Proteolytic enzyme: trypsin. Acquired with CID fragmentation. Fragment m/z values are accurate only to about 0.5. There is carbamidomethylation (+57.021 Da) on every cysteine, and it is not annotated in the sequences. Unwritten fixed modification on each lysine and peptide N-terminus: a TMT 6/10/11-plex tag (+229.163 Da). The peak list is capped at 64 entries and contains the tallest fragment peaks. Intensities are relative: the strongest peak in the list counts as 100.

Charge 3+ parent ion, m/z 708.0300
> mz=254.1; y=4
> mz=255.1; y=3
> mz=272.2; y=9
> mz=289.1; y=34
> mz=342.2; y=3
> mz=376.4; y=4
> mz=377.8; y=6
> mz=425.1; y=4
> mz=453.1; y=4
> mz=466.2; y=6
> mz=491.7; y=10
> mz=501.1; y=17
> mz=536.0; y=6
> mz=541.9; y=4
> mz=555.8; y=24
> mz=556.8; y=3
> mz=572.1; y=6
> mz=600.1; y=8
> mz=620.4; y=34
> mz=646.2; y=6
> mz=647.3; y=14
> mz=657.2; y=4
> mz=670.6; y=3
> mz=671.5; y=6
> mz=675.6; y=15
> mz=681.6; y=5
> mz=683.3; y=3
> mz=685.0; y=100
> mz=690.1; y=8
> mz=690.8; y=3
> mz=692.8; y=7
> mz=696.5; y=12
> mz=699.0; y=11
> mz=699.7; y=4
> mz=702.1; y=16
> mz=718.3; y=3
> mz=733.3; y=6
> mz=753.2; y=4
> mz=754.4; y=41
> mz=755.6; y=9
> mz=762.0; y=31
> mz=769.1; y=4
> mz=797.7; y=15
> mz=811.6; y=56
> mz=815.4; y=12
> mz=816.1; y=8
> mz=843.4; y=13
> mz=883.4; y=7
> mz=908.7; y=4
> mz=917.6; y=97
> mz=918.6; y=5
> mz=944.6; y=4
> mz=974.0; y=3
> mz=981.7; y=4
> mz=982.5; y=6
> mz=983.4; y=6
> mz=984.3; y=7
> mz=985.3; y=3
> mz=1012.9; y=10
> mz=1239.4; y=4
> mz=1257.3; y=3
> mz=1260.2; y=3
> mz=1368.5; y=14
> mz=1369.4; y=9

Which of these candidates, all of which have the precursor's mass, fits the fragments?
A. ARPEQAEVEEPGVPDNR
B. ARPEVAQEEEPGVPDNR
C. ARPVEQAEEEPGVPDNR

Candidate B: ARPEVAQEEEPGVPDNR.

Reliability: firm, 99%
Fragment ions:
- y2-NH3+, 272.2
- y2+, 289.1
- b4++, 342.2
- y7++, 377.8
- b7++, 491.7
- y4+, 501.1
- b8++, 555.8
- y5+, 600.1
- b9++, 620.4
- y6+, 657.2
- b4+, 683.3
- b10++, 685.0
- prec-H2O+++, 702.1
- b11++, 733.3
- y7+, 754.4
- y7+ M+1, 755.6
- b12++, 762.0
- b13++, 811.6
- y8+, 883.4
- b15++, 917.6
- b7+, 981.7
- b10+, 1368.5
- b10+ M+1, 1369.4